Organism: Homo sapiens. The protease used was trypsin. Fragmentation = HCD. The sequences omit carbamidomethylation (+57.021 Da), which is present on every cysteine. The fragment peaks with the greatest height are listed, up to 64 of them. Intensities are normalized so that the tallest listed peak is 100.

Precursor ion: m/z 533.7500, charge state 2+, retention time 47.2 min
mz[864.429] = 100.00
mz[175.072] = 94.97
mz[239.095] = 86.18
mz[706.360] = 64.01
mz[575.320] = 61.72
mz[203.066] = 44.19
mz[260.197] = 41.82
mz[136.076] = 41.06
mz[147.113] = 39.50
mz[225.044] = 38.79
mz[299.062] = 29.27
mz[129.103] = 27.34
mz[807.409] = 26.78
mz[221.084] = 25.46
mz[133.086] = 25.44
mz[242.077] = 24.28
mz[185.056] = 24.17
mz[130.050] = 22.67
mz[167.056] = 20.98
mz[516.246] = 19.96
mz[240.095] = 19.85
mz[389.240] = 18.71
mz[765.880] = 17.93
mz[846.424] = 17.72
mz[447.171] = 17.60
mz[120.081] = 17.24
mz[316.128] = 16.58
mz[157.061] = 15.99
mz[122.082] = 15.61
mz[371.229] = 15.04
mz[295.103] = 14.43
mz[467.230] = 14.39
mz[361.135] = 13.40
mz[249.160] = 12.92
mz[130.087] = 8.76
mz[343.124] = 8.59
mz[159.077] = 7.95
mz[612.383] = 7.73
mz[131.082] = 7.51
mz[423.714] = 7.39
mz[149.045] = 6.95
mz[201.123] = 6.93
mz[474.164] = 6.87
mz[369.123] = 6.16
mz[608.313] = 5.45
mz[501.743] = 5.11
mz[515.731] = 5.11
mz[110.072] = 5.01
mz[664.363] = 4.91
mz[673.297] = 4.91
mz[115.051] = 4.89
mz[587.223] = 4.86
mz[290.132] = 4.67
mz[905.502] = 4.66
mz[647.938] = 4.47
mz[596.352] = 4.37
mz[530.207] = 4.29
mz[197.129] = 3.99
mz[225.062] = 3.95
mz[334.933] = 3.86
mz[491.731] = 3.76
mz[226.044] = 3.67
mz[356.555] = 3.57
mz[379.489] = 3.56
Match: DSGTMWQ(deam)LK
ID confidence: very strong, 99%
Calculated mass: 1065.4801 Da
Mass error: +5.0 ppm
Matched intensity: 57%
Bond coverage: 7 of 8
Ions assigned:
mz,ion
864.429,y7
175.072,a2
706.360,y5
575.320,y4
203.066,b2
260.197,y2
147.113,y1
129.103,y1-H2O
807.409,y6
242.077,b3-H2O
185.056,b2-H2O
389.240,y3
846.424,y7-H2O
447.171,MWQ(deam) internal
316.128,WQ(deam) internal
371.229,y3-H2O
467.230,y8-H2O^2+
361.135,b4
130.087,y1-NH3
343.124,b4-H2O
159.077,GT internal
131.082,GT-CO internal
423.714,y7-H2O^2+
474.164,b5-H2O